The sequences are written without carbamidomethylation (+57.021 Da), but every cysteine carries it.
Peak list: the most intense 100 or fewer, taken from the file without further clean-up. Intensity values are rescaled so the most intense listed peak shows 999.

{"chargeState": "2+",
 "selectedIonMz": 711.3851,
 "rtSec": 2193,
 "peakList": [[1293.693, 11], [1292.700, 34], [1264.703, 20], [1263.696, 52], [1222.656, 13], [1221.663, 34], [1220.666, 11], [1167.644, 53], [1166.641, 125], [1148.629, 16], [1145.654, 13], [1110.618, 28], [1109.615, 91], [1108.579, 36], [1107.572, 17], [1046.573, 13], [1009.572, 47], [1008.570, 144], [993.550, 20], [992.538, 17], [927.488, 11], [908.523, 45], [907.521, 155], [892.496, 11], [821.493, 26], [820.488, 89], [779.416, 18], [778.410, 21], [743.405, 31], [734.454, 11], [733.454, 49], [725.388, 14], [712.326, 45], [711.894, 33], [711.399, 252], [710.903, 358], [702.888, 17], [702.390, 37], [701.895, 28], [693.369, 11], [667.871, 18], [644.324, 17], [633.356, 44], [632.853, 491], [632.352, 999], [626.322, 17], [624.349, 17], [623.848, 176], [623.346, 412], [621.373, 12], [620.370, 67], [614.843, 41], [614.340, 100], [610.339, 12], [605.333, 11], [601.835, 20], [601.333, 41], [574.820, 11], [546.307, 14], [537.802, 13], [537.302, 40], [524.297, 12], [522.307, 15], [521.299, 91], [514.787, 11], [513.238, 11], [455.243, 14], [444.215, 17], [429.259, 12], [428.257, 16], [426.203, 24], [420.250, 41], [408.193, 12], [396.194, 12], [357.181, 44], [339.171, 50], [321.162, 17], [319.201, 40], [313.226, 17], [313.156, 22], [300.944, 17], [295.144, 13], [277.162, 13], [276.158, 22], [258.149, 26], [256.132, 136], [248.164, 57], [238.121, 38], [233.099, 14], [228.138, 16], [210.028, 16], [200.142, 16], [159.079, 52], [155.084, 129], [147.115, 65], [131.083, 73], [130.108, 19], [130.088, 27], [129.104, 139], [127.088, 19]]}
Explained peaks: 147.115 y1 +K; 248.164 y2 +T; 319.201 y3 +A; 420.250 y4 +T; 521.299 y5 +T; 620.370 y6 +V; 733.454 y7 +L; 820.488 y8 +S; 907.521 y9 +S; 1008.570 y10 +T; 1109.615 y11 +T; 1166.641 y12 +G; 1263.696 y13 +P; 632.352 y13²⁺; 667.871 y14²⁺ +A; 159.079 b2 +SA; 256.132 b3 +P; 313.156 b4 +G; 129.104 y1-H2O; 130.088 y1-NH3; 546.307 y11-H2O²⁺; 1148.629 y12-H2O; 574.820 y12-H2O²⁺; 623.346 y13-H2O²⁺; 238.121 b3-H2O; 295.144 b4-H2O; 396.194 b5-H2O; 131.083 a2; 228.138 a3; 127.088 int. PG-CO; 155.084 int. PG; 357.181 int. PGTT; 444.215 int. PGTTS; 130.108 y1-H2O 13C; 522.307 y5 13C; 621.373 y6 13C; 623.848 y13-H2O²⁺ 13C; 624.349 y13-H2O²⁺ 13C2; 632.853 y13²⁺ 13C; 633.356 y13²⁺ 13C2; 734.454 y7 13C; 821.493 y8 13C; 908.523 y9 13C; 1009.572 y10 13C; 1110.618 y11 13C; 1167.644 y12 13C; 1264.703 y13 13C
Candidate sequences:
1. SAPGTTSSLVTTATK - high
Mods: none | Theoretical neutral mass: 1420.7409 Da | Precursor error: +10.3 ppm | Bonds covered: 14 of 14 | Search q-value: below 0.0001 | Residues the ladder does not order: none

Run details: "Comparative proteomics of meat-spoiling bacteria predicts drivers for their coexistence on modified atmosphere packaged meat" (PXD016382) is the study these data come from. Conditions of this sample: material: bacterial cells; medium: meat simulation medium; time: exponential growth phase. Protease: trypsin. Acquired on Q Exactive HF-X with HCD.